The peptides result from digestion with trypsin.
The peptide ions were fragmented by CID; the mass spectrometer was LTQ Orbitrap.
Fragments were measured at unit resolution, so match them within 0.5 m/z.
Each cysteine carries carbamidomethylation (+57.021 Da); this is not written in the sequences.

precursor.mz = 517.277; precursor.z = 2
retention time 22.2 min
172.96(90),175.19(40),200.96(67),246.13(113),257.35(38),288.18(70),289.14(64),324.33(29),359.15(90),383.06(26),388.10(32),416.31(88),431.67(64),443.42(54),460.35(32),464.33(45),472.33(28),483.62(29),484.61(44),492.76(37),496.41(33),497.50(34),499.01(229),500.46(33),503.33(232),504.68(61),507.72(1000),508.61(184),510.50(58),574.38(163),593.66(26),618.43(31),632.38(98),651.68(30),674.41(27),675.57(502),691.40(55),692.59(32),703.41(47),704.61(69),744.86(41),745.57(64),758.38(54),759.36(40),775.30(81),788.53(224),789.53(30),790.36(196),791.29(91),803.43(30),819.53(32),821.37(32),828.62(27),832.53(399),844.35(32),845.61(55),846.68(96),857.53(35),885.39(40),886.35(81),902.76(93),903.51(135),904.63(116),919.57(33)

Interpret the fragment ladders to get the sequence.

The neutral mass calculated from the precursor m/z 517.277 and charge 2+ is 1032.539 Da.

y-ion series, C-terminus onward, starting at 19.018 (water plus a proton):
y1 175.19: +156.17 = R
y2 288.18: +112.99 = L/I
y3 416.31: +128.13 = K/Q
y4 503.33: +87.02 = S
y5 574.38: +71.05 = A
y6 675.57: +101.19 = T
y7 788.53: +112.96 = L/I
MH+ minus the last y ion: 245.02 = possibly M + N (order not shown)

b series | from N-terminus | start H+ (1.007):
b2 246.13: +245.12 = possibly M + N (order not shown)
b3 359.15: +113.02 = L/I
b4 460.35: +101.20 = T
b6 618.43: +158.08 = possibly A + S, or G + T (order not shown)
End of the b ladder to MH+ - H2O: 397.11 = an unresolved gap

That gives (245.12 Da)LTAS(K/Q)LR; these steps do not settle the rest. Mass does not tell L from I, so L stands for either.

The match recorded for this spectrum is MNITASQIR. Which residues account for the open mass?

245.12: MN, 245.083 by calculation
The whole peptide comes to 1032.539 Da, against 1032.539 measured.

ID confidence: 99%
Ions assigned:
175.19	y1
246.13	b2
288.18	y2
359.15	b3
416.31	y3
460.35	b4
503.33	y4
574.38	y5
618.43	b6
675.57	y6
788.53	y7
789.53	y7 13C